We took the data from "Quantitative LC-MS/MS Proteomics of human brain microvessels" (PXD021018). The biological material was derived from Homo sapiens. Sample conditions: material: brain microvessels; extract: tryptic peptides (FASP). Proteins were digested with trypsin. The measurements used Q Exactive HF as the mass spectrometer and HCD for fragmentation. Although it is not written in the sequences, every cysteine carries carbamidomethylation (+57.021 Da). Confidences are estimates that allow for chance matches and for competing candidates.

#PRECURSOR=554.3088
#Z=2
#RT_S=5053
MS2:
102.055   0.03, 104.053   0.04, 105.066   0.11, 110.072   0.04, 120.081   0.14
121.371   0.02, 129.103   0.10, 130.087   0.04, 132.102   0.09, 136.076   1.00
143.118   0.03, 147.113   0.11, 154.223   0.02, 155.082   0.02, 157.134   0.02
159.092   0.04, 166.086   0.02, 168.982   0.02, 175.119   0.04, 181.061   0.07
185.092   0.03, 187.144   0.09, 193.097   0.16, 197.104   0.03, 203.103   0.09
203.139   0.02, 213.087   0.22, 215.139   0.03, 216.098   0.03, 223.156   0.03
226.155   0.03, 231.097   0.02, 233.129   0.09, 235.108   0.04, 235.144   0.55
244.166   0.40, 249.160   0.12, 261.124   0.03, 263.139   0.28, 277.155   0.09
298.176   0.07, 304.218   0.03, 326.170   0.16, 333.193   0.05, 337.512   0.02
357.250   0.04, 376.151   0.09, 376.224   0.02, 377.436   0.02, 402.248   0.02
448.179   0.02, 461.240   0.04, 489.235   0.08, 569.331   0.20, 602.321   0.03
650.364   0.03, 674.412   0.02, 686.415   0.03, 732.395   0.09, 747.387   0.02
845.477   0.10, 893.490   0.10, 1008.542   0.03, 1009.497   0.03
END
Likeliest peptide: VYLYPDIPK, probability 0.99
Mass error: +1.7 ppm
Protein match: Signal transducer and activator of transcription 3 (STAT3, P40763)
Protein positions: 671-679
Organism: Homo sapiens
Precursor neutral mass: 1106.603 Da
Cleavage: one end was not made by the enzyme
Residues the ladder does not order: P5-D6
Peak identities: y1 (147.113) | y2 (244.166) | y3 (357.250) | y5 (569.331) | y6 (732.395) | y7 (845.477) | y8 (1008.542) | b2 (263.139) | b3 (376.224) | y1-H2O (129.103) | y1-NH3 (130.087) | y2-H2O (226.155) | a2 (235.144) | internal PD-CO (185.092) | internal PD (213.087) | internal YP-CO (233.129) | internal YL-CO (249.160) | internal YP (261.124) | internal YL (277.155) | internal PDI (326.170) | internal YPD (376.151) | internal LYPD (489.235) | imm Y (136.076)